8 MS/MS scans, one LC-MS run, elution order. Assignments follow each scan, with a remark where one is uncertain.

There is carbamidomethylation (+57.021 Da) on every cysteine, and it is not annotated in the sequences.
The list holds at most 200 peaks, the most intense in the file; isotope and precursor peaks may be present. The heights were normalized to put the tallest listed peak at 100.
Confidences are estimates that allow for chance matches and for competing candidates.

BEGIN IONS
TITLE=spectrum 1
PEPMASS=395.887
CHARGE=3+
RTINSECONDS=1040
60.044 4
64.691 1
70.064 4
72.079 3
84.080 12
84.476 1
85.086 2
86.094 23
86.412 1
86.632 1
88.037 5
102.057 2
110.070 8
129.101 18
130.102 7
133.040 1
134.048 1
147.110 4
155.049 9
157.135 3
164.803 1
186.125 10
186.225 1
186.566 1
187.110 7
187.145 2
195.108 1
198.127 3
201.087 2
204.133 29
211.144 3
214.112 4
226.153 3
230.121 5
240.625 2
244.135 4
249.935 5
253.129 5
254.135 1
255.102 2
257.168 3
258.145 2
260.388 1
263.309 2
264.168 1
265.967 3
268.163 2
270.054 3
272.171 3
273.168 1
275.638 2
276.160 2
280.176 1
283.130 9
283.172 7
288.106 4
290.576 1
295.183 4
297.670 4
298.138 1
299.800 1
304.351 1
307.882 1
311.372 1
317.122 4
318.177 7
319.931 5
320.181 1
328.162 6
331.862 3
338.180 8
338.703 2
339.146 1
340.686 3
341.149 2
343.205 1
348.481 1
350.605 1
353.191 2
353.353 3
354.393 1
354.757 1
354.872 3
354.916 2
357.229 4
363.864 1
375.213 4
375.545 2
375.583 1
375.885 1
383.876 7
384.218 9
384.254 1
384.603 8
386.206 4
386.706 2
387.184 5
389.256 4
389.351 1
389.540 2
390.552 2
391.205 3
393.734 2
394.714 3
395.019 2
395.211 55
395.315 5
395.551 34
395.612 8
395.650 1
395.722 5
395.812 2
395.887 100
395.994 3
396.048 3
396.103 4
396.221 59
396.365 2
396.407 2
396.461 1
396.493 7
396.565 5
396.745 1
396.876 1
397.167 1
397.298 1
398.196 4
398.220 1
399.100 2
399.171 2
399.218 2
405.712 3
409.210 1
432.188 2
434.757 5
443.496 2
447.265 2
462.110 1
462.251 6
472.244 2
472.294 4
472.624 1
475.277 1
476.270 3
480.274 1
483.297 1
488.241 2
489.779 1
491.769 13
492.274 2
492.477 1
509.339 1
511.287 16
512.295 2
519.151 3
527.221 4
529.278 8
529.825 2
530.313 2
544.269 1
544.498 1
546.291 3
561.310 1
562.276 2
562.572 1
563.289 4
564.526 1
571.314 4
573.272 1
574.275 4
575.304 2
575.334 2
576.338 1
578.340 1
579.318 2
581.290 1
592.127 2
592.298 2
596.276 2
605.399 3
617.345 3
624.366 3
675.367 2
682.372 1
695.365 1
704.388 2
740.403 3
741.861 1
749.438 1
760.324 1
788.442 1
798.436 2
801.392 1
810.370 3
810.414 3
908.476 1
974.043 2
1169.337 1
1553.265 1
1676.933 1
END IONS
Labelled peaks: {"147.110": "y1", "204.133": "y2", "562.276": "y5", "675.367": "y6", "338.180": "y6++", "788.442": "y7", "398.196": "b4", "511.287": "b5", "624.366": "b6", "491.769": "b9++", "129.101": "y1-H2O", "187.110": "y2-NH3", "544.269": "y5-H2O", "386.206": "y7-NH3++", "88.037": "a1", "395.887": "precursor+++", "283.172": "int. GKP", "682.372": "int. PLLDKD", "60.044": "Imm-S", "70.064": "Imm-P", "84.080": "Imm-K-NH3", "86.094": "Imm-L/I", "386.706": "y7-NH3++ 13C", "492.274": "b9++ 13C", "512.295": "b5 13C"}
Sequence: [Formyl]-SGKPLLDKDGK (prob. 45%); S[Formyl]GKPLLDKDGK (prob. 35%)
Positional isomers that this scan does not fully resolve.

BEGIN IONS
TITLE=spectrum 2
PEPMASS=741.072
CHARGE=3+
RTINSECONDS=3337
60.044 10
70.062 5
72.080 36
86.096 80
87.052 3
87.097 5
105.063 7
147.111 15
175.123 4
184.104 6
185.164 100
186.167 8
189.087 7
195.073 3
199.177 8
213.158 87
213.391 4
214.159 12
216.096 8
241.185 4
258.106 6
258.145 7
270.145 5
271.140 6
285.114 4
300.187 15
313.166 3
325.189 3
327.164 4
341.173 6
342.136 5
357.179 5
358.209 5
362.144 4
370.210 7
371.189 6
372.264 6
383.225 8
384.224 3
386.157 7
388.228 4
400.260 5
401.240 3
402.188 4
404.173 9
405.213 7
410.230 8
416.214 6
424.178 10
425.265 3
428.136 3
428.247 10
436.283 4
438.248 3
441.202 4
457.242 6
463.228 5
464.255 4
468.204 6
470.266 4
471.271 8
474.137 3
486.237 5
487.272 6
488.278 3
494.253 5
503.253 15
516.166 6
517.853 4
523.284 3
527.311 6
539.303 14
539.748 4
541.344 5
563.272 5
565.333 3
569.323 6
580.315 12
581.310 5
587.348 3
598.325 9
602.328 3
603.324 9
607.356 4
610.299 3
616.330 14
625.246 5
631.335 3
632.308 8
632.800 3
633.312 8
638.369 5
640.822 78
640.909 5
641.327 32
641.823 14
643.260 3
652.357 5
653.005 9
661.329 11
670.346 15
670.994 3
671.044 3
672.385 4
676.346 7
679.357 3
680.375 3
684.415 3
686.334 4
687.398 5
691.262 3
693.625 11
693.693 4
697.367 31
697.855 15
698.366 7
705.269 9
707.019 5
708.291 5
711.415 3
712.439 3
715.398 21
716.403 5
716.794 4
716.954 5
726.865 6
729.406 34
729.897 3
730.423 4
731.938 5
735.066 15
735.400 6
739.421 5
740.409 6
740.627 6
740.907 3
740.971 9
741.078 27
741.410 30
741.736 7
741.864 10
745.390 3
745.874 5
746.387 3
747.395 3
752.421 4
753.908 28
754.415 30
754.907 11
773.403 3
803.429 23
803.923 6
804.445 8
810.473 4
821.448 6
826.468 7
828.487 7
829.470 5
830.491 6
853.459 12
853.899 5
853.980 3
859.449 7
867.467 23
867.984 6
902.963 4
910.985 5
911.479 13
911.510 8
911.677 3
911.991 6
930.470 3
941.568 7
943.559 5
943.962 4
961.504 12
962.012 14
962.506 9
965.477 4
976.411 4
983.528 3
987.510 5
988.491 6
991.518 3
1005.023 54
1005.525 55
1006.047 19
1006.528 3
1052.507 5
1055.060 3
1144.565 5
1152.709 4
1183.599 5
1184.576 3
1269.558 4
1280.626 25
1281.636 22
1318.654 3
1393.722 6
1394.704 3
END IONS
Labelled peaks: {"425.265": "y3", "539.303": "y5", "638.369": "y6", "739.421": "y7", "370.210": "y7++", "853.459": "y8", "1183.599": "y11", "1280.626": "y12", "640.822": "y12++", "1393.722": "y13", "697.367": "y13++", "753.908": "y14++", "803.429": "y15++", "867.467": "y16++", "910.985": "y17++", "961.504": "y18++", "1005.023": "y19++", "670.346": "y19+++", "213.158": "b2", "300.187": "b3", "401.240": "b4", "616.330": "b6", "715.398": "b7", "828.487": "b8", "941.568": "b9", "965.477": "y9-NH3", "1052.507": "y10-NH3", "632.308": "y12-NH3++", "745.390": "y14-NH3++", "383.225": "b4-H2O", "470.266": "b5-H2O", "598.325": "b6-H2O", "810.473": "b8-H2O", "185.164": "a2", "687.398": "a7", "735.066": "precursor-H2O+++", "189.087": "int. ST", "216.096": "int. SQ", "258.145": "int. TVG", "325.189": "int. LPN", "416.214": "int. TSQV", "428.247": "int. SQVI", "60.044": "Imm-S", "72.080": "Imm-V", "86.096": "Imm-L/I", "186.167": "a2 13C", "214.159": "b2 13C", "384.224": "b4-H2O 13C", "641.327": "y12++ 13C", "641.823": "y12++ 13C2", "716.403": "b7 13C", "735.400": "precursor-H2O+++ 13C", "754.415": "y14++ 13C", "962.012": "y18++ 13C", "962.506": "y18++ 13C2", "1005.525": "y19++ 13C", "1281.636": "y12 13C"}
Sequence: LVSTSQVILPNSENTVGGHLR (prob. 75%)

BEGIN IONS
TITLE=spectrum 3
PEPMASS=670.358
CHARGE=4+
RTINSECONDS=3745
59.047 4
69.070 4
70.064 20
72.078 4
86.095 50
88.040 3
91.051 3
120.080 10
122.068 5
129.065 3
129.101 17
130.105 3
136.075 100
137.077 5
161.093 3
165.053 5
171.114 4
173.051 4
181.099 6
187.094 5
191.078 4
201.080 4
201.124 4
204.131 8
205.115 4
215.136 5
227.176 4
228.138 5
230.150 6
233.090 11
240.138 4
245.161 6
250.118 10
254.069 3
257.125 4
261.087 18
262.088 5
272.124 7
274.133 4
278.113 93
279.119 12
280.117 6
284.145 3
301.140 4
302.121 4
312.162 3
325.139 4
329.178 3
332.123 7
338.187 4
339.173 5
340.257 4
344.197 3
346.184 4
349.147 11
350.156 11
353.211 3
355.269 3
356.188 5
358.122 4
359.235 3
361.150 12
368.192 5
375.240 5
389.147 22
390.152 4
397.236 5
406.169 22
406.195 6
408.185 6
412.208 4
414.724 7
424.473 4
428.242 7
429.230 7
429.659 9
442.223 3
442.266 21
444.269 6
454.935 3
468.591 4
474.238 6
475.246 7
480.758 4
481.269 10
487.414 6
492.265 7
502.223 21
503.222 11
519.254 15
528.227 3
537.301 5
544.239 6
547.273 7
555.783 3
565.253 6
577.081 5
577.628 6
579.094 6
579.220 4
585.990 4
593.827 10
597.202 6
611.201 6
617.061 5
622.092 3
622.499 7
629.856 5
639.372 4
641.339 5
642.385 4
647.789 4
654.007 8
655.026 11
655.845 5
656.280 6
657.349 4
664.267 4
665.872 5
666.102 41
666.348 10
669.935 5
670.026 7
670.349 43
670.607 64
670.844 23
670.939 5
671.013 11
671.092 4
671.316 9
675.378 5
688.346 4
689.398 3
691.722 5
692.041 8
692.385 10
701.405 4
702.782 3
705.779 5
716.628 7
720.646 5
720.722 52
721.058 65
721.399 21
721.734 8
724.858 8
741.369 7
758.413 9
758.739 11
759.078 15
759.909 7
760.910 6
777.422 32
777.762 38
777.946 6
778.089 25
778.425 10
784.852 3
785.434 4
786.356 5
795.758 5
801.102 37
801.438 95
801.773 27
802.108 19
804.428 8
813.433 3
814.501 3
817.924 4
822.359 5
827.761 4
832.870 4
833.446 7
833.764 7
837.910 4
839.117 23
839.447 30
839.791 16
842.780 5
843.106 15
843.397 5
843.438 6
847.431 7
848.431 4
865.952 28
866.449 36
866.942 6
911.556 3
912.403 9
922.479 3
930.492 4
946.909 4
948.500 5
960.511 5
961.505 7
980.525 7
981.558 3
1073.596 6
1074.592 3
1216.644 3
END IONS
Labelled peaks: none
Sequence: no peptide assigned

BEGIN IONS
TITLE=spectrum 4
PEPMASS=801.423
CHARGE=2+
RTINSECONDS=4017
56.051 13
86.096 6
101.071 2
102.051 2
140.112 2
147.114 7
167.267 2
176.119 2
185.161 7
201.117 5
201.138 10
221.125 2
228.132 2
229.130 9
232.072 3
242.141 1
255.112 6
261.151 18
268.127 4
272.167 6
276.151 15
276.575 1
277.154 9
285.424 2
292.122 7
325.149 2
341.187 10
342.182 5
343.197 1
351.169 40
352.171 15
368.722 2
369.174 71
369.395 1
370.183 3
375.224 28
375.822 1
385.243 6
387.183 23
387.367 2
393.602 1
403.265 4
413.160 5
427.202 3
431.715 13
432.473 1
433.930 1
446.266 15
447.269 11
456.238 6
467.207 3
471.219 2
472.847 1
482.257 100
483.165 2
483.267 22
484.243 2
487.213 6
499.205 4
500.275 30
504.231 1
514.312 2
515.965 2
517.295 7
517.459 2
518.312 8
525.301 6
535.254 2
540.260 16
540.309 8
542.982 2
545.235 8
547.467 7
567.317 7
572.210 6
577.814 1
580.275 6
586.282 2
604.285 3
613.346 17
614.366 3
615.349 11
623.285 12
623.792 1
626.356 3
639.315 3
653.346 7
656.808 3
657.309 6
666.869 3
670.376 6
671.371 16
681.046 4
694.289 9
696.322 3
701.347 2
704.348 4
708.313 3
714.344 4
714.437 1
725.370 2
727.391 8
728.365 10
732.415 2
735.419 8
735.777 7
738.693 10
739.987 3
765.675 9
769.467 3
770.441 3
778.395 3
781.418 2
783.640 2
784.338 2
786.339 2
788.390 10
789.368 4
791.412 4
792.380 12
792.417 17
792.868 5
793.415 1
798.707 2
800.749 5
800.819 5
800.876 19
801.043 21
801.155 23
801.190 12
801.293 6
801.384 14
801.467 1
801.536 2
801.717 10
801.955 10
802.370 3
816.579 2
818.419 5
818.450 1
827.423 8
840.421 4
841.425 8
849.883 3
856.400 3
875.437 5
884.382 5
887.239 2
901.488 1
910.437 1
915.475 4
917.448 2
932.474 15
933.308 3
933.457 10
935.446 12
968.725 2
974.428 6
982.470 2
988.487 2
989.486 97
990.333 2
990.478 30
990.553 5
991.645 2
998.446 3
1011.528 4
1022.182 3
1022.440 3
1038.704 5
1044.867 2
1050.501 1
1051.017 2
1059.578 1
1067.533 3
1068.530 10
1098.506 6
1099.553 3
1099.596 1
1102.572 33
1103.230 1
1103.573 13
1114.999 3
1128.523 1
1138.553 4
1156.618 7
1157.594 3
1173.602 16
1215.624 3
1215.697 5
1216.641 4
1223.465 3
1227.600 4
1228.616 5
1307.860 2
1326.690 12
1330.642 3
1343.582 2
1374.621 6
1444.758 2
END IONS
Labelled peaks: {"147.114": "y1", "276.151": "y2", "375.224": "y3", "446.266": "y4", "517.295": "y5", "818.419": "y8", "875.437": "y9", "932.474": "y10", "989.486": "y11", "1102.572": "y12", "387.183": "b4", "500.275": "b5", "613.346": "b6", "670.376": "b7", "727.391": "b8", "1227.600": "b14", "1326.690": "b15", "268.127": "b3-H2O", "369.174": "b4-H2O", "482.257": "b5-H2O", "1067.533": "b12-H2O", "1138.553": "b13-H2O", "792.417": "precursor-H2O++", "228.132": "int. IGG", "385.243": "int. TIIG", "86.096": "Imm-L/I", "1103.573": "y12 13C"}
Sequence: [Formyl]-GVTTIIGGGDSVAAVEK (prob. 85%)
Modified residues: formylation on the N-terminus
Monoisotopic mass: 1600.8308 Da
Intensity explained: 37%
Bonds covered: 11 of 16
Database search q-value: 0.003

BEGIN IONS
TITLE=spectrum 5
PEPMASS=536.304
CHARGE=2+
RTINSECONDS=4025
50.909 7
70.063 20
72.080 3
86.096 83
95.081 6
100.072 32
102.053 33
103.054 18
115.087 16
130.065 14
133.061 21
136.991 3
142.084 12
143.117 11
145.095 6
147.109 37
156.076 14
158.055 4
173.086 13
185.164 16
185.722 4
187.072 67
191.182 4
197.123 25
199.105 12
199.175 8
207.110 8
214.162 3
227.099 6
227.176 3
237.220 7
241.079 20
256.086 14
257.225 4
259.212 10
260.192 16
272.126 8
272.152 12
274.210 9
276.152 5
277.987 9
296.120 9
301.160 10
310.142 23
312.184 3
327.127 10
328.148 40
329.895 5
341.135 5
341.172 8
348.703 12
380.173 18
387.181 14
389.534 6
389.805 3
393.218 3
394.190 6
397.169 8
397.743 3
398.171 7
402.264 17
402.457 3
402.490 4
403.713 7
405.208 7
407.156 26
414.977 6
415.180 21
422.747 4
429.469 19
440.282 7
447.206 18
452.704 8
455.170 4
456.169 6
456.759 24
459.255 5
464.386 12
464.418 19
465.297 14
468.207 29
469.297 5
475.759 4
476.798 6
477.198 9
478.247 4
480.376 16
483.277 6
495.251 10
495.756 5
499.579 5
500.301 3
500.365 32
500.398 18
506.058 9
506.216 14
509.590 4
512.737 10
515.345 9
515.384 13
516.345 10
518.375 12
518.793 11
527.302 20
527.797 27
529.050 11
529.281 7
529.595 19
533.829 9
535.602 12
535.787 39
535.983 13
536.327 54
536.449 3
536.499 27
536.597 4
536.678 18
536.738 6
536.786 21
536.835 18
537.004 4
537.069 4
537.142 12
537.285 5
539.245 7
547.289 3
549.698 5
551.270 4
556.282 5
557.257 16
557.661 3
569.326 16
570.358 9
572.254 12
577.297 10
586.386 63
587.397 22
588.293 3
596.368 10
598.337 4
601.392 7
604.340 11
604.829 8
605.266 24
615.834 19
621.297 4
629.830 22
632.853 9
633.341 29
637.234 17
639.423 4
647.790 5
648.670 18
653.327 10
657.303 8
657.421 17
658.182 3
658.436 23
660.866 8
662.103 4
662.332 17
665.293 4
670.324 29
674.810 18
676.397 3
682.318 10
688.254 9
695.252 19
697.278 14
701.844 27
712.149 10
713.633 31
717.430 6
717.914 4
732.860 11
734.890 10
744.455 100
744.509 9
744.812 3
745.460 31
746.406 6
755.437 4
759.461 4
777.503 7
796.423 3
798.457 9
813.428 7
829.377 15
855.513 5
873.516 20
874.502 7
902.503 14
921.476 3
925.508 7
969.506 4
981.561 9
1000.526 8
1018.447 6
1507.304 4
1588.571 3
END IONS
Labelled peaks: {"147.109": "y1", "260.192": "y2", "402.264": "y4", "515.345": "y5", "586.386": "y6", "657.421": "y7", "744.455": "y8", "873.516": "y9", "142.084": "b1", "199.105": "b2", "328.148": "b3", "415.180": "b4", "557.257": "b6", "670.324": "b7", "456.759": "y10-H2O++", "310.142": "b3-H2O", "397.169": "b4-H2O", "468.207": "b5-H2O", "539.245": "b6-H2O", "387.181": "a4", "527.302": "precursor-H2O++", "527.797": "precursor-NH3++", "86.096": "Imm-L/I", "102.053": "Imm-E", "745.460": "y8 13C"}
Sequence: [Formyl]-LGESAAIAAIK (prob. 45%); [Formyl]-LGESAAIAALK (prob. 45%)
Mass alone cannot separate the I and L versions.

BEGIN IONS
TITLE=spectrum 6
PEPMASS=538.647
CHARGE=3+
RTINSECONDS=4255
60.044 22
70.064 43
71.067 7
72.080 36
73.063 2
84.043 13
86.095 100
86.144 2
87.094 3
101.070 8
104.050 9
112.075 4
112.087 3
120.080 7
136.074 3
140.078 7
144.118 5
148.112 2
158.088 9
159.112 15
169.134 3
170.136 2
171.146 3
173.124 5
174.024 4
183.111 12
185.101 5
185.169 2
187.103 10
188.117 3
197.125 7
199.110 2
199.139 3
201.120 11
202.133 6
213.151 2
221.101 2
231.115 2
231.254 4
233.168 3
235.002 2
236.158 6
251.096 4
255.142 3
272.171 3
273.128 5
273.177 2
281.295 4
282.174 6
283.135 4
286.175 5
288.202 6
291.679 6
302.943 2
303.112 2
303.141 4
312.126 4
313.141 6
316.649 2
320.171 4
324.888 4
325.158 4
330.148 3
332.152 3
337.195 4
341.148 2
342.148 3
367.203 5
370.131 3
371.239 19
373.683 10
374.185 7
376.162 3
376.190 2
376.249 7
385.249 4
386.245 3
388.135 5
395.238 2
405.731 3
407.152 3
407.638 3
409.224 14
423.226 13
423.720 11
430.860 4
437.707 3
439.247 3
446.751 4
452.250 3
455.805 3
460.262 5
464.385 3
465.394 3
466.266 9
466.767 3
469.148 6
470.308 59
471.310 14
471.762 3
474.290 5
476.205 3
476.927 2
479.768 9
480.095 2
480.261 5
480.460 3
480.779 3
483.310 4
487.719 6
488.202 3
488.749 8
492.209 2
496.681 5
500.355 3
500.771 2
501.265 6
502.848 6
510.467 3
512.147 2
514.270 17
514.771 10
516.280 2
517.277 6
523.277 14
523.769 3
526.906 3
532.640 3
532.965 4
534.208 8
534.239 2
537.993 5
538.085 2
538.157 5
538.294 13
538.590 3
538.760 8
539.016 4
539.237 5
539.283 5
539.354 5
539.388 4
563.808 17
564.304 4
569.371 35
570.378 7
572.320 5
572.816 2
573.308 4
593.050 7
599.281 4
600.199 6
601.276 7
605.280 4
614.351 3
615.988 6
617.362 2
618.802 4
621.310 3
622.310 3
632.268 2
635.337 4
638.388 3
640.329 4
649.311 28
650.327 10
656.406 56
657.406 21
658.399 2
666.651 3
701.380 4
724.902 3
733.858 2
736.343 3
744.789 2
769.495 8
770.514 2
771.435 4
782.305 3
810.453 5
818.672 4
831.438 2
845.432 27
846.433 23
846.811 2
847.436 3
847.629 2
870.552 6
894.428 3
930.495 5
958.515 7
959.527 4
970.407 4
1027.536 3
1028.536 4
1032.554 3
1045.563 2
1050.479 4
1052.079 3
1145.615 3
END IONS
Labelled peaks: none
Sequence: no reliable match

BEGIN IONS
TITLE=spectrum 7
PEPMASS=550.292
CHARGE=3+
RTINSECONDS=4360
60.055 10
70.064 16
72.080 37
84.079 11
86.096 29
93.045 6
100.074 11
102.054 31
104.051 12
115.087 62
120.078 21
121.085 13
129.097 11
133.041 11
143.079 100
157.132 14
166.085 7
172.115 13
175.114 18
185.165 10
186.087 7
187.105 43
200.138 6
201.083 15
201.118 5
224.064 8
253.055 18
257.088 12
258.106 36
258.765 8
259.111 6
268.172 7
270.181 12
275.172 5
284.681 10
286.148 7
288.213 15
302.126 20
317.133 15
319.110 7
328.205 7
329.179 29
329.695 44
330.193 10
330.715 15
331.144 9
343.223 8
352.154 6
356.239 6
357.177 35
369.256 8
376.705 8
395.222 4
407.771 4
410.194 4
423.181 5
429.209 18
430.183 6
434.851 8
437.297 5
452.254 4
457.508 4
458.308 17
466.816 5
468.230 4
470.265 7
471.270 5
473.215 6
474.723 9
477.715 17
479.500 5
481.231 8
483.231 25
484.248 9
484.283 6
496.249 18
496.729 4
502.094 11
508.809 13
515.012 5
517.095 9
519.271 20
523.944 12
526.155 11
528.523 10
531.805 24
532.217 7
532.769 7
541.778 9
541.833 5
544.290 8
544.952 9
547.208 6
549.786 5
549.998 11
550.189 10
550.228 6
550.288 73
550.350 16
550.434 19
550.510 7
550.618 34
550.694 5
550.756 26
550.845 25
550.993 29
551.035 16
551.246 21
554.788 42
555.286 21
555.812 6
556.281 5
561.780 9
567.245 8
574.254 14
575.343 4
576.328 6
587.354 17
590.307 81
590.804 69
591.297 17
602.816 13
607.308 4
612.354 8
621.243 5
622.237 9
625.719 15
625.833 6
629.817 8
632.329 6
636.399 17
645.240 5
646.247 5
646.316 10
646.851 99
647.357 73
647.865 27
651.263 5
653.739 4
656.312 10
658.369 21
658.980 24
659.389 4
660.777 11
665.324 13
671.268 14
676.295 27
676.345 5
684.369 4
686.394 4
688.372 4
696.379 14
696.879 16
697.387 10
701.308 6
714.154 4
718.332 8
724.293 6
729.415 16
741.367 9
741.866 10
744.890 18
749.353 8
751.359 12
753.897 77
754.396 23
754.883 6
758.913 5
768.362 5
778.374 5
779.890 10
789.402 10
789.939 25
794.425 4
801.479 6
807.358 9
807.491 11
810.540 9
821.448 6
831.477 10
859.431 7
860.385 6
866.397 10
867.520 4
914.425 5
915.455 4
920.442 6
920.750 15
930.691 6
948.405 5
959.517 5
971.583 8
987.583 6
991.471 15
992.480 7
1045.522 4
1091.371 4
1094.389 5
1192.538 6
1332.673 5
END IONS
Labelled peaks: none
Sequence: unidentified

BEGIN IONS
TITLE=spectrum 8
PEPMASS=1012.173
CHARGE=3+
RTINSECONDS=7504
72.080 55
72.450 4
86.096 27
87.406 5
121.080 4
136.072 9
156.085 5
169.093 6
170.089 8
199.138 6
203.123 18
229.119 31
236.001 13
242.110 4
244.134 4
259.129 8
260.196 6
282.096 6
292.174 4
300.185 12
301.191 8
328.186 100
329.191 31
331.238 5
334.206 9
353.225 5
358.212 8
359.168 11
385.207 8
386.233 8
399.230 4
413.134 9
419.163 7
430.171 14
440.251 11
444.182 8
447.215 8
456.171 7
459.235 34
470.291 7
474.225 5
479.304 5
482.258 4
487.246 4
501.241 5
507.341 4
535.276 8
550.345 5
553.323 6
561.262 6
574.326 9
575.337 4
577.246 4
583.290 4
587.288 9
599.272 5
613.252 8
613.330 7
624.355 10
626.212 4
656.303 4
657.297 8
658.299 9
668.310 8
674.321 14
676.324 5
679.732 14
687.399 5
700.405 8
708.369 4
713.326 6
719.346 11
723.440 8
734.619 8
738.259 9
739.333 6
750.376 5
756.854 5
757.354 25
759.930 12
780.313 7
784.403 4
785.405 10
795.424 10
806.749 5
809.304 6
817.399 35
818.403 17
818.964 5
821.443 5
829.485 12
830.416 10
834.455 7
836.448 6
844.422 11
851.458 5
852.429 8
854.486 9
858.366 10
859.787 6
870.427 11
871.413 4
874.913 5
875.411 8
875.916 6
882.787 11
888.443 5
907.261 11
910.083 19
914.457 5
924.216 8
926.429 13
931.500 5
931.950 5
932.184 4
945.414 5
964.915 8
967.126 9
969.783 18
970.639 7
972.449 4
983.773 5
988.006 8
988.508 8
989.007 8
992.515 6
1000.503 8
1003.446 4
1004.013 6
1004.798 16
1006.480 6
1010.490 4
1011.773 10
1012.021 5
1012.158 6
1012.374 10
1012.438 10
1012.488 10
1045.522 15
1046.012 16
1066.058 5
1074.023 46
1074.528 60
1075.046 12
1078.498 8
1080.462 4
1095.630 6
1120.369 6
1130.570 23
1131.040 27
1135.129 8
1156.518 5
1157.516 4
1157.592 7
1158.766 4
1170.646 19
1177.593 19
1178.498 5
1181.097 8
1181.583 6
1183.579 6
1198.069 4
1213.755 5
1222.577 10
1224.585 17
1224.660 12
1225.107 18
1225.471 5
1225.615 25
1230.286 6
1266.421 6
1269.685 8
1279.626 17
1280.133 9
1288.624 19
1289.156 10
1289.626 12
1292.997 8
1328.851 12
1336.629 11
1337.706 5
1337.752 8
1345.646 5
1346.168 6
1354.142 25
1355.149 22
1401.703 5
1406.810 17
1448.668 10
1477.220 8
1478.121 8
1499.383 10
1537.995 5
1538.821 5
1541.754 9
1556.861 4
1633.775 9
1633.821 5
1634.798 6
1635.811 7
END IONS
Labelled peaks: {"260.196": "y2", "331.238": "y3", "836.448": "y7", "1633.775": "y14", "817.399": "y14++", "874.913": "y15++", "988.006": "y17++", "1045.522": "y18++", "1074.023": "y19++", "1130.570": "y20++", "1181.097": "y21++", "1224.585": "y22++", "1288.624": "y23++", "1354.142": "y24++", "229.119": "b2", "328.186": "b3", "459.235": "b4", "587.288": "b5", "674.321": "b6", "888.443": "b8", "1401.703": "b13", "1448.668": "y12-NH3", "1279.626": "y23-H2O++", "1345.646": "y24-NH3++", "656.303": "b6-H2O", "657.297": "b6-NH3", "757.354": "b7-H2O", "870.427": "b8-H2O", "871.413": "b8-NH3", "1006.480": "precursor-NH3+++", "72.080": "Imm-V", "86.096": "Imm-L/I", "329.191": "b3 13C", "875.411": "y15++ 13C", "875.916": "y15++ 13C2", "988.508": "y17++ 13C", "989.007": "y17++ 13C2", "1074.528": "y19++ 13C", "1280.133": "y23-H2O++ 13C"}
Sequence: [Formyl]-TVVMQSTIGDLIDPAGWAEWDKDFALK (prob. 35%)

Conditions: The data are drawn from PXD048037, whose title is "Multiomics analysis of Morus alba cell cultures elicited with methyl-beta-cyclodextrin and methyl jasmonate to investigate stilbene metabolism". The sample analysed here came from Morus alba. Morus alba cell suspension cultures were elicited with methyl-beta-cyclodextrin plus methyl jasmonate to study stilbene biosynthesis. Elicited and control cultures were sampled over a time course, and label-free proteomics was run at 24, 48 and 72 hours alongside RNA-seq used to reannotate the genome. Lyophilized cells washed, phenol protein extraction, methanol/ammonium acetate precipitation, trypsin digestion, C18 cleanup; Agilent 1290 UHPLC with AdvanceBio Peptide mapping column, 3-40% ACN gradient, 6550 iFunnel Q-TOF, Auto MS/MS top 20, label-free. Experimental condition: material: suspension culture cells; extract: total protein, phenol extraction, tryptic digest; time: 48 h. Protease for the digest: trypsin. Instrument: 6550 iFunnel Q-TOF LC/MS, CID.